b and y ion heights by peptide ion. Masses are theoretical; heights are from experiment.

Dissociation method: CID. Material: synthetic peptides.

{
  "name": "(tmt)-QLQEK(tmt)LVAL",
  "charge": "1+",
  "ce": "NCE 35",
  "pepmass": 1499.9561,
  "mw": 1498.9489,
  "mz_array": [599.371, 728.414, 772.549, 901.592, 1029.651, 1085.672, 1142.735, 1198.756, 1297.824, 1368.861],
  "intensity_array": [2, 6, 7, 3, 3, 38, 7, 66, 100, 67],
  "ann": ["b3", "b4", "y5", "y6", "y7", "b5", "y8", "b6", "b7", "b8"]
}

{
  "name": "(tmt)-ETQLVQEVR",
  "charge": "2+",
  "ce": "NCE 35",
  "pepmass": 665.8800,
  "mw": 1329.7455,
  "mz_array": [274.187, 359.213, 403.230, 460.260, 531.289, 588.319, 630.357, 701.403, 743.441, 800.472, 871.500, 928.530, 972.547, 1057.573, 1156.641],
  "intensity_array": [61, 19, 2, 8, 8, 23, 14, 47, 14, 58, 11, 33, 38, 100, 21],
  "ann": ["y2", "b1", "y3", "b2", "y4", "b3", "y5", "b4", "y6", "b5", "y7", "b6", "y8", "b7", "b8"]
}

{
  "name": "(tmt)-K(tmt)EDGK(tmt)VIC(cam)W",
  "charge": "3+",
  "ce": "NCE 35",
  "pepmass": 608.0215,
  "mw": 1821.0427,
  "mz_array": [294.218, 358.739, 365.128, 416.252, 444.763, 478.212, 577.280, 587.428, 623.392, 672.926, 716.471, 729.468, 809.484, 831.498, 991.560, 1106.587],
  "intensity_array": [2, 9, 7, 100, 2, 1, 8, 3, 5, 12, 4, 24, 4, 5, 27, 2],
  "ann": ["b1++", "b2++", "y2", "b3++", "b4++", "y3", "y4", "b1", "b5++", "b6++", "b2", "b7++", "b8++", "b3", "y6", "y7"]
}

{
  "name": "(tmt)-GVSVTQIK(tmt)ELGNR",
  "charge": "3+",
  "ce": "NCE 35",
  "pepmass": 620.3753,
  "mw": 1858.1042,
  "mz_array": [459.267, 588.310, 636.408, 700.929, 843.004],
  "intensity_array": [2, 100, 1, 2, 2],
  "ann": ["y4", "y5", "b8++", "b9++", "b12++"]
}

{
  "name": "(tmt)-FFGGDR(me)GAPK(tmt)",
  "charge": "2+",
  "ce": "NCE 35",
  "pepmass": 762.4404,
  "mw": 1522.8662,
  "mz_array": [376.276, 377.239, 386.256, 462.250, 472.280, 473.328, 490.761, 500.790, 524.307, 526.280, 544.366, 574.325, 574.806, 581.328, 601.387, 638.350, 753.377, 771.504, 886.531, 923.494, 943.552, 980.515, 1000.574, 1051.552, 1147.642, 1148.605],
  "intensity_array": [9, 22, 48, 2, 3, 53, 2, 2, 11, 5, 8, 6, 6, 5, 29, 5, 100, 38, 1, 9, 3, 3, 11, 22, 16, 10],
  "ann": ["y1", "b1", "y5++", "b6++", "y7++", "y2", "b7++", "y8++", "b2", "b8++", "y3", "y9++", "b9++", "b3", "y4", "b4", "b5", "y5", "y6", "b6", "y7", "b7", "y8", "b8", "y9", "b9"]
}

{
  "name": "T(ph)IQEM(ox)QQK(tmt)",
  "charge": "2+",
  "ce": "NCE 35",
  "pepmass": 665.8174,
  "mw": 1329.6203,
  "mz_array": [295.105, 376.276, 390.218, 423.164, 454.739, 504.334, 518.768, 552.207, 575.310, 632.393, 699.242, 779.428, 827.300, 908.471, 955.359, 1036.529],
  "intensity_array": [2, 69, 4, 22, 14, 51, 100, 7, 21, 66, 8, 18, 9, 43, 16, 5],
  "ann": ["b2", "y1", "y4++", "b3", "y5++", "y2", "y6++", "b4", "y7++", "y3", "b5", "y4", "b6", "y5", "b7", "y6"]
}

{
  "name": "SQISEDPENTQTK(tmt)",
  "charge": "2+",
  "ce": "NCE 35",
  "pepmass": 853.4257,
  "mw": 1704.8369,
  "mz_array": [329.182, 376.276, 416.214, 475.261, 477.323, 523.788, 545.257, 581.301, 605.382, 645.822, 660.284, 689.338, 706.430, 745.880, 757.336, 809.910, 820.473, 886.379, 949.515, 1000.422, 1046.568, 1101.469, 1161.595, 1229.528, 1290.637, 1330.576, 1377.670, 1490.754],
  "intensity_array": [9, 13, 4, 4, 16, 8, 5, 2, 14, 3, 30, 16, 17, 41, 2, 4, 14, 5, 4, 5, 100, 6, 36, 5, 8, 5, 16, 2],
  "ann": ["b3", "y1", "b4", "y6++", "y2", "y7++", "b5", "y8++", "y3", "y9++", "b6", "y10++", "y4", "y11++", "b7", "y12++", "y5", "b8", "y6", "b9", "y7", "b10", "y8", "b11", "y9", "b12", "y10", "y11"]
}

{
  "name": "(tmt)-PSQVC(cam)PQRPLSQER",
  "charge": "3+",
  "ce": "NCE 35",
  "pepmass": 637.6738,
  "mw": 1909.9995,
  "mz_array": [304.162, 365.198, 414.255, 432.220, 443.249, 507.278, 519.252, 542.314, 555.804, 591.816, 640.343, 641.382, 685.354, 696.885, 729.389, 740.401, 749.383, 792.899, 801.413, 804.430, 868.951, 885.490, 1026.524, 1110.601],
  "intensity_array": [1, 15, 9, 4, 3, 3, 10, 63, 18, 56, 3, 20, 12, 20, 98, 21, 7, 21, 53, 43, 100, 1, 7, 1],
  "ann": ["y2", "y6++", "b2", "y3", "y7++", "y8++", "y4", "b3", "y9++", "b8++", "b9++", "b4", "y11++", "b10++", "y6", "b11++", "y12++", "y13++", "b5", "b12++", "b13++", "y7", "b7", "y9"]
}

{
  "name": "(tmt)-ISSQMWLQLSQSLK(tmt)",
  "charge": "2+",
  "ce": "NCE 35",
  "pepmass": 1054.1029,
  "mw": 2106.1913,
  "mz_array": [343.254, 376.276, 430.286, 489.360, 516.816, 517.318, 576.392, 645.377, 704.450, 731.918, 776.417, 791.482, 795.947, 882.979, 904.567, 962.497, 1032.625, 1075.581, 1145.709, 1203.639, 1316.723, 1331.788, 1403.755, 1462.829, 1531.814, 1590.888, 1618.846, 1677.920, 1731.930, 1764.952],
  "intensity_array": [14, 48, 9, 32, 1, 18, 39, 68, 20, 1, 86, 100, 2, 1, 76, 85, 75, 65, 67, 90, 66, 59, 23, 38, 15, 5, 17, 11, 3, 29],
  "ann": ["b1", "y1", "b2", "y2", "y7++", "b3", "y3", "b4", "y4", "y10++", "b5", "y5", "y11++", "y13++", "y6", "b6", "y7", "b7", "y8", "b8", "b9", "y9", "b10", "y10", "b11", "y11", "b12", "y12", "b13", "y13"]
}

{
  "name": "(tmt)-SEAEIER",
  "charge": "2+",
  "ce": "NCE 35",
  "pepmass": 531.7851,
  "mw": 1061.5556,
  "mz_array": [175.119, 304.162, 317.202, 373.688, 417.246, 446.245, 517.282, 546.288, 617.325, 646.325, 746.368, 759.409, 888.451],
  "intensity_array": [31, 3, 6, 1, 50, 27, 24, 3, 30, 100, 8, 46, 70],
  "ann": ["y1", "y2", "b1", "y6++", "y3", "b2", "b3", "y4", "y5", "b4", "y6", "b5", "b6"]
}

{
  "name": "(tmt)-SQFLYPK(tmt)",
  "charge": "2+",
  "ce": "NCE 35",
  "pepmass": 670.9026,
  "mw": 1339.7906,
  "mz_array": [317.202, 376.276, 445.261, 473.328, 512.805, 592.329, 636.392, 705.413, 749.476, 868.477, 896.544, 1024.603],
  "intensity_array": [10, 13, 16, 100, 2, 33, 35, 44, 17, 65, 17, 6],
  "ann": ["b1", "y1", "b2", "y2", "y6++", "b3", "y3", "b4", "y4", "b5", "y5", "y6"]
}